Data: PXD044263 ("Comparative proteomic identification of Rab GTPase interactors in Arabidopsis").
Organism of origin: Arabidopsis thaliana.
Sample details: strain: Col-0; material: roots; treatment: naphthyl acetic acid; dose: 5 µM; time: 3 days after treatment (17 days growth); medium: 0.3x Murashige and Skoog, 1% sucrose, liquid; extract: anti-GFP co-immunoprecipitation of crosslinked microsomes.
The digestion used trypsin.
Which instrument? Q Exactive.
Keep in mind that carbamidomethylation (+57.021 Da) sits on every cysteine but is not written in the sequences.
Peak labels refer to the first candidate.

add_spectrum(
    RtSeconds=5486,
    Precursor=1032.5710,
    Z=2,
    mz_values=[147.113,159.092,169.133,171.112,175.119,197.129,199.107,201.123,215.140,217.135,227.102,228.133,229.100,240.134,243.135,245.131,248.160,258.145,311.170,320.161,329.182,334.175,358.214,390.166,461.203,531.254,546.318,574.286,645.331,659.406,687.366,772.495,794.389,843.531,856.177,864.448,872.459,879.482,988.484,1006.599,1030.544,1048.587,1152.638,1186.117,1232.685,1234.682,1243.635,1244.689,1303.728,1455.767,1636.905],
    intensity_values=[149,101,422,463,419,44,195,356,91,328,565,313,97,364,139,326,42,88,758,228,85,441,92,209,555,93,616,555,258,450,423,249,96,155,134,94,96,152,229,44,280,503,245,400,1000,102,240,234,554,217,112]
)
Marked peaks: 147.113 [y1]; 248.160 [y2]; 546.318 [y5]; 659.406 [y6]; 772.495 [y7]; 843.531 [y8]; 1006.599 [y9]; 1232.685 [y11]; 1303.728 [y12]; 1636.905 [y15]; 171.112 [b2]; 228.133 [b3]; 329.182 [b4]; 311.170 [b4-H2O]; 240.134 [int. GTV-H2O]; 258.145 [int. GTV]; 320.161 [int. VGY]; 334.175 [int. GYL]; 390.166 [int. PEY]; 461.203 [int. APEY]; 574.286 [int. PEYAL]; 687.366 [int. PEYALL]
Peptide: VAGTVGYLAPEYALLGQLTK
Estimated probability: 0.99
Modified residues: none
Formula: C96H154N22O28
Theoretical neutral mass: 2063.1303 Da
Cleavages seen: 13 of 19
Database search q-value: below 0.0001
Residues whose order the peaks leave open: V1-A2, G6-L8, P10-E11, G16-L18